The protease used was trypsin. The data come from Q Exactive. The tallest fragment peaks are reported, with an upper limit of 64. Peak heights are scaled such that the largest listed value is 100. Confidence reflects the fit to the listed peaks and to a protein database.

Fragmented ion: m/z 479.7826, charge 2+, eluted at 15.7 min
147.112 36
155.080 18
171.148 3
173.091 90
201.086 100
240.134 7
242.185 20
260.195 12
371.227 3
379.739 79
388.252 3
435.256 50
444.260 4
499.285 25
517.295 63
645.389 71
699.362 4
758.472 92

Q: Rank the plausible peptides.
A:
- AELKEQLK [near certain, 99%]

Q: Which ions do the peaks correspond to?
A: 147.112 (y1), 173.091 (a2), 201.086 (b2), 242.185 (y2-H2O), 260.195 (y2), 371.227 (y3-NH3), 379.739 (y6^2), 388.252 (y3), 435.256 (y7-H2O^2), 444.260 (y7^2), 499.285 (y4-H2O), 517.295 (y4), 645.389 (y5), 699.362 (b6), 758.472 (y6)

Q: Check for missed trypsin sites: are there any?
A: Yes, 1: after K4.

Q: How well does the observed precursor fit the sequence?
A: +1.2 ppm, based on a calculated m/z of 479.7820.

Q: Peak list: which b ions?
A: b2 and b6.